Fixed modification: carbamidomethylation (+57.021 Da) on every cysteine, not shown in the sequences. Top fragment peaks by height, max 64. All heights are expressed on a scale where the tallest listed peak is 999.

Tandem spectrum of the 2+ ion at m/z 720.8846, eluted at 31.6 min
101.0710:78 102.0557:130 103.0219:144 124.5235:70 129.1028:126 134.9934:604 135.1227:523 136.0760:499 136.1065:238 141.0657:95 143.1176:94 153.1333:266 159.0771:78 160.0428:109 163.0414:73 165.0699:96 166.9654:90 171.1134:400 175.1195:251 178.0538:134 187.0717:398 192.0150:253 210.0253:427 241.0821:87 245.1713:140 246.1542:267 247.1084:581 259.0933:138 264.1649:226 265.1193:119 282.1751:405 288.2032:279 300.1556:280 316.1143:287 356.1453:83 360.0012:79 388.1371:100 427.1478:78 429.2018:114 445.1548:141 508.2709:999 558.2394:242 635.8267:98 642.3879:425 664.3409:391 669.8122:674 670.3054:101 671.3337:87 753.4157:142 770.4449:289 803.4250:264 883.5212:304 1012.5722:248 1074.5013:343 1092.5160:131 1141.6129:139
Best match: IGEEEIQK[Label:13C(6)]PEEK[Label:13C(6)] - 0.99
Modified residues: a heavy SILAC label on K8 and a heavy SILAC label on K12
Molecular formula: C49[13C]12H101N15O24
Monoisotopic mass: 1439.7546 Da
Precursor error: -0.0 ppm
Bonds covered: 10 of 11
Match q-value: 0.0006
From protein: Splicing factor 3A subunit 1 (Sf3a1, Q8K4Z5)
Organism: Mus musculus
Neutral mass: 1439.755 Da
Interpreted peaks: 101.0710 [Imm-Q] | 102.0557 [Imm-E] | 135.1227 [y1-H2O] | 136.1065 [y1-NH3] | 143.1176 [a2] | 153.1333 [y1] | 159.0771 [GE-CO internal] | 171.1134 [b2] | 187.0717 [GE internal] | 241.0821 [EE-H2O internal] | 259.0933 [EE internal] | 264.1649 [y2-H2O] | 282.1751 [y2] | 300.1556 [b3] | 316.1143 [GEE internal] | 356.1453 [PEE internal] | 388.1371 [EEE internal] | 429.2018 [b4] | 445.1548 [GEEE internal] | 508.2709 [y4] | 558.2394 [b5] | 635.8267 [y10++] | 642.3879 [y5] | 664.3409 [y11++] | 671.3337 [b6] | 753.4157 [y6-NH3] | 770.4449 [y6] | 883.5212 [y7] | 1012.5722 [y8] | 1141.6129 [y9]

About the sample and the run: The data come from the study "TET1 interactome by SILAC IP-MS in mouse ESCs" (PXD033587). The analysed material came from Mus musculus. The sample: material: embryonic stem cells; silac mix: Tet1 FLAG IP (light) vs empty vector IP (heavy). The protease used was trypsin. Fragmentation: HCD; instrument: LTQ Orbitrap Velos.